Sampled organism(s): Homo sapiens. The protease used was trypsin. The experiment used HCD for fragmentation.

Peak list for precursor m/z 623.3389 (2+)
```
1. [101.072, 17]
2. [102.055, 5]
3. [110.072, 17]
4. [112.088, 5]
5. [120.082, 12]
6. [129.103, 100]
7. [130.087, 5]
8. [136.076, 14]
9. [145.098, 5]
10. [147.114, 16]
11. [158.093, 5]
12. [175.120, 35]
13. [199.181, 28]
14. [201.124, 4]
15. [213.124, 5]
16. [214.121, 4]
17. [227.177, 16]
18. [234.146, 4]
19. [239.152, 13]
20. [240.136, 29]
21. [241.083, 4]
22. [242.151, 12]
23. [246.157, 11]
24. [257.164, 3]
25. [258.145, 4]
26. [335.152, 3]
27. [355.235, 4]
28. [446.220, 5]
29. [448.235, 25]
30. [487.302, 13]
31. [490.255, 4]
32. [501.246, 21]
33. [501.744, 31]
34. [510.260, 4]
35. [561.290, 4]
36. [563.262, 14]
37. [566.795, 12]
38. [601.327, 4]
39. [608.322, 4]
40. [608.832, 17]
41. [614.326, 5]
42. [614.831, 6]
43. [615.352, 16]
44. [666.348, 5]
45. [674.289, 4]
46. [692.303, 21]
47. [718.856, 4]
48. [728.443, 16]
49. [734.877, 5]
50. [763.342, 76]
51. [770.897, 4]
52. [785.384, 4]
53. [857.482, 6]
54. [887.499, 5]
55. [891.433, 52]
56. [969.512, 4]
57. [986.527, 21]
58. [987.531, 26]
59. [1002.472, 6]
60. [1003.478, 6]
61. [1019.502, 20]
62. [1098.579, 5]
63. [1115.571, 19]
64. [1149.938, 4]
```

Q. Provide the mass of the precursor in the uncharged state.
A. Taking the proton mass 1.00728 off the m/z and then multiplying by 2 gives 1244.663 Da.

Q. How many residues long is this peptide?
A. 10 residues.

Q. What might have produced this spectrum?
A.
1. ILQKAEDLC[Carbamidomethyl]R (firm)

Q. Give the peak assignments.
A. 101.072 is Imm-Q, 102.055 is Imm-E, 112.088 is Imm-R-NH3, 158.093 is y1-NH3, 175.120 is y1, 199.181 is a2, 227.177 is b2, 242.151 is internal LQ, 257.164 is internal QK, 335.152 is y2, 355.235 is b3, 446.220 is y7++, 448.235 is y3, 501.246 is y8-H2O++, 501.744 is y8-NH3++, 563.262 is y4, 566.795 is y9++, 614.326 is parent-H2O++, 614.831 is parent-NH3++, 674.289 is y5-H2O, 692.303 is y5, 763.342 is y6, 891.433 is y7, 1002.472 is y8-NH3, 1003.478 is y8-NH3 13C, 1019.502 is y8

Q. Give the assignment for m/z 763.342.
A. m/z 763.342 is y6: the last 6 residues (AEDLCR), charge 1+.

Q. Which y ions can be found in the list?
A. y1, y2, y3, y4, y5, y6, y7, y8 and y9.

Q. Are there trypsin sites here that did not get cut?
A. 1: after K4.